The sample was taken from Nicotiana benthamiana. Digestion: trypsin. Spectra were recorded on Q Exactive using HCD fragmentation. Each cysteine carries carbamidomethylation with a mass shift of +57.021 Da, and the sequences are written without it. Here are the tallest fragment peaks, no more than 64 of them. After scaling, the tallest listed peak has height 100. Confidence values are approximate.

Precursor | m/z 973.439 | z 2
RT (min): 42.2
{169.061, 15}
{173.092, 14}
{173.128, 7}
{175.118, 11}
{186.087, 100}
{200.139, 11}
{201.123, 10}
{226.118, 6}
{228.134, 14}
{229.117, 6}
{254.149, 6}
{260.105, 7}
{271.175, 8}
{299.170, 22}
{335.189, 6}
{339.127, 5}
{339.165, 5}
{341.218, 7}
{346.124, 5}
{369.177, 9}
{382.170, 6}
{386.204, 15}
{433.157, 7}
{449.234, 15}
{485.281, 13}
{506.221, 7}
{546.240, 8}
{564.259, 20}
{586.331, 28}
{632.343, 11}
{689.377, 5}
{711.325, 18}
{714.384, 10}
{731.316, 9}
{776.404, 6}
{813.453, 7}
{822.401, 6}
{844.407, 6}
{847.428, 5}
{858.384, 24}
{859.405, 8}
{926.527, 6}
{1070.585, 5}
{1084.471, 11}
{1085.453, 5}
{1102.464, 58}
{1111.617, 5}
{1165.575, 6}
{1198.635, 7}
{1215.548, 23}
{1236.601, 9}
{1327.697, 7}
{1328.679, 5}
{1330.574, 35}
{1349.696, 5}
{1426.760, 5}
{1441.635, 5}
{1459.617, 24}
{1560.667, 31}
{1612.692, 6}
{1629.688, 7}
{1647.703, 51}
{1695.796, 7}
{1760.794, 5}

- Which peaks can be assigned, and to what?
  y3 = 335.189; y4 = 449.234; y5 = 564.259; y6 = 711.325; y9 = 1102.464; y10 = 1215.548; y11 = 1330.574; y12 = 1459.617; y13 = 1560.667; y14 = 1647.703; y15 = 1760.794; b2 = 186.087; b3 = 299.170; b4 = 386.204; b7 = 731.316; b8 = 844.407; y14-H2O = 1629.688; b2-NH3 = 169.061; b4-NH3 = 369.177; a3 = 271.175; int IS-CO = 173.128; int NI-CO = 200.139; int IS = 201.123; int NI = 228.134; int DI = 229.117; int TED = 346.124; int STED = 433.157

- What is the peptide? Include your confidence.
  ANISTEDIEDFFDNSTK
How sure: 99%

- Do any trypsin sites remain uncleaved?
  No site was missed.

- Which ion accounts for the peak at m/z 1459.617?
  The ion y12 gives the peak at m/z 1459.617; it corresponds to the last 12 residues (EDIEDFFDNSTK), charge 1+.

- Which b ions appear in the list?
  b2, b3, b4, b7 and b8.